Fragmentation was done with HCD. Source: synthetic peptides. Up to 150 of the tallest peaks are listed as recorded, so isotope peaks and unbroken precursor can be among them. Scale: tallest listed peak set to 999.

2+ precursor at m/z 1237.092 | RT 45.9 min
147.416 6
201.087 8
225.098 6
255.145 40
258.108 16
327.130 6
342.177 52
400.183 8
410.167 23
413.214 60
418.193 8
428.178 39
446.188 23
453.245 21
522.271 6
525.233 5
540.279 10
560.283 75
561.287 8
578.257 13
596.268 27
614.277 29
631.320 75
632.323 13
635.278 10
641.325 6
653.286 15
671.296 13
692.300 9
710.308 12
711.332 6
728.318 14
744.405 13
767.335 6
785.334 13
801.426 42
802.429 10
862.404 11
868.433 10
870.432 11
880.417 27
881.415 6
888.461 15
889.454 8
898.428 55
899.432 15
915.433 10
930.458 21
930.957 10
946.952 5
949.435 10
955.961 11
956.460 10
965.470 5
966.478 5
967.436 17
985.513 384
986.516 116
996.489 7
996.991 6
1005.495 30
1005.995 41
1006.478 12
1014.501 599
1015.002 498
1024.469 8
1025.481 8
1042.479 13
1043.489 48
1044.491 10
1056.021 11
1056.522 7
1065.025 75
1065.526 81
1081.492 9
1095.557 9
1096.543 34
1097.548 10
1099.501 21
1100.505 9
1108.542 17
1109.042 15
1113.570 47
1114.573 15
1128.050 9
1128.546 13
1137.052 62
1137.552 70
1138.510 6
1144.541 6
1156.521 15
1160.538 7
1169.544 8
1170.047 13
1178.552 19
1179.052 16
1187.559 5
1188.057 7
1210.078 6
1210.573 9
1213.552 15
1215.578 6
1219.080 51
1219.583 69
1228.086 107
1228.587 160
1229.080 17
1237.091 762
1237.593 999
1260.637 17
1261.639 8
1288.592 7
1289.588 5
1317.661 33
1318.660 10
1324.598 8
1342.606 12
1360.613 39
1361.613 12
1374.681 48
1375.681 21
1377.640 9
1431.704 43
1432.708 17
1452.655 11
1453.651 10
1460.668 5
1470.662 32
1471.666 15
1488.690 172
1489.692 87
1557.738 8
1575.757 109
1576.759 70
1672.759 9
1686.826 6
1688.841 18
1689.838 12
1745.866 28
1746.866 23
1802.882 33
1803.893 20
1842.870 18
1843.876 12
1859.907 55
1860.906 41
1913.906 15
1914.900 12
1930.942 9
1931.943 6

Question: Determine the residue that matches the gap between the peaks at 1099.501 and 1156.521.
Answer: The distance between the peaks is 57.020, which fits the residue mass of glycine (G), 57.021.

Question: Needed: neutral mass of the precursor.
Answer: It is 2472.169 Da, since (m/z − 1.00728) × 2 gives that value.

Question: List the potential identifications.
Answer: AEGSTPAGGGLSGGGGFQPSGLAFASHV
Match probability: 99%

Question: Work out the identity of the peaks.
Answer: 201.087 b2, 225.098 internal SH, 255.145 y2, 258.108 b3, 327.130 b4-H2O, 342.177 y3, 413.214 y4, 418.193 a5, 428.178 b5-H2O, 446.188 b5, 453.245 internal PAGGGL, 525.233 b6-H2O, 560.283 y5, 561.287 y5 13C, 596.268 b7-H2O, 614.277 b7, 631.320 y6, 632.323 y6 13C, 653.286 b8-H2O, 671.296 b8, 710.308 b9-H2O, 728.318 b9, 744.405 y7, 767.335 b10-H2O, 801.426 y8, 802.429 y8 13C, 870.432 a11, 880.417 b11-H2O, 881.415 b11-H2O 13C, 888.461 y9, 898.428 b11, 899.432 b11 13C, 930.458 y21 2+, 930.957 y21 2+ 13C, 985.513 y10, 986.516 y10 13C, 1005.495 y23-H2O 2+, 1005.995 y23-NH3 2+, 1014.501 y23 2+, 1015.002 y23 2+ 13C, 1024.469 b13-H2O, 1025.481 b13-H2O 13C, 1042.479 b13, 1056.021 y24-H2O 2+, 1056.522 y24-H2O 2+ 13C, 1065.025 y24 2+, 1065.526 y24 2+ 13C, 1081.492 b14-H2O, 1095.557 y11-H2O, 1096.543 y11-NH3, 1097.548 y11-NH3 13C, 1099.501 b14, 1100.505 b14 13C, 1108.542 y25 2+, 1109.042 y25 2+ 13C, 1113.570 y11, 1114.573 y11 13C, 1128.050 y26-H2O 2+, 1128.546 y26-NH3 2+, 1137.052 y26 2+, 1137.552 y26 2+ 13C, 1138.510 b15-H2O, 1156.521 b15, 1169.544 b27-H2O 2+, 1170.047 b27-H2O 2+ 13C, 1178.552 b27 2+, 1179.052 b27 2+ 13C, 1213.552 b16, 1228.086 prec-H2O 2+, 1228.587 prec-H2O 2+ 13C, 1229.080 prec-H2O 2+ 13C2, 1237.091 prec 2+, 1237.593 prec 2+ 13C, 1260.637 y12, 1261.639 y12 13C, 1317.661 y13, 1318.660 y13 13C, 1342.606 b17-H2O, 1360.613 b17, 1361.613 b17 13C, 1374.681 y14, 1375.681 y14 13C, 1431.704 y15, 1432.708 y15 13C, 1470.662 b18-H2O, 1471.666 b18-H2O 13C, 1557.738 y17-H2O, 1575.757 y17, 1576.759 y17 13C, 1672.759 b20, 1688.841 y18, 1689.838 y18 13C, 1745.866 y19, 1746.866 y19 13C, 1802.882 y20, 1803.893 y20 13C, 1842.870 b22, 1843.876 b22 13C, 1859.907 y21, 1860.906 y21 13C, 1913.906 b23, 1914.900 b23 13C, 1930.942 y22, 1931.943 y22 13C

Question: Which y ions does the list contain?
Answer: y2, y3, y4, y5, y6, y7, y8, y9, y10, y11, y12, y13, y14, y15, y17, y18, y19, y20, y21, y22, y23, y24, y25 and y26.